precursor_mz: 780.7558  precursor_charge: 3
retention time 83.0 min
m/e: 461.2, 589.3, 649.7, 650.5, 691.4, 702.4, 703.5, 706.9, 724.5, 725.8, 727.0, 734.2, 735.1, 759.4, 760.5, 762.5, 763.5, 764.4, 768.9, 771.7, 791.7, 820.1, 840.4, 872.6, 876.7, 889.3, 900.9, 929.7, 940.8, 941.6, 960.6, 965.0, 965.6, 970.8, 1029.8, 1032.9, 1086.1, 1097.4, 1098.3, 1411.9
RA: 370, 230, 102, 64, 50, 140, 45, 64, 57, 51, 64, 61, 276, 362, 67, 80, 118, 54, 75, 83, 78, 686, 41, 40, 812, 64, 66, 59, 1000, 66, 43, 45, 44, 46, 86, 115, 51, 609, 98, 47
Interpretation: SLEEVIQKLEELGLGLKPSEE
Match confidence: 99%
Other candidates: nothing close
Chemical formula: C103H174N24O37
Precursor error: -0.7 ppm
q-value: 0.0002
Species: Clostridioides difficile
Precursor neutral mass: 2339.246 Da
Order not fixed by the main ion series: S1-Q7, K8-E11, P18-S19
Peak labels:
- y4, 461.2
- y5, 589.3
- y6, 702.4
- y7, 759.4
- y8, 872.6
- y9, 929.7
- y14++, 771.7
- b11++, 649.7
- b12, 1411.9
- b13++, 735.1
- b14++, 791.7
- b15++, 820.1
- b16++, 876.7
- b17++, 940.8
- b19++, 1032.9
- b20++, 1097.4
- y14-H2O++, 762.5
- y6 isotope, 703.5
- y7 isotope, 760.5

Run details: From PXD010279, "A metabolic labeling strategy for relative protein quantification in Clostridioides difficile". The sample originates from Clostridioides difficile 630. Sample conditions: strain: 630Δerm; material: cells; extract: cytosolic protein fraction; medium: brain heart infusion (BHI) complex medium; time: late exponential phase; internal standard: 15N-labelled cells grown on 15N-CDCM. Cleaved with trypsin. Which instrument and fragmentation? LTQ Orbitrap Velos and CID. MS2 resolution: low (0.5 m/z tolerance).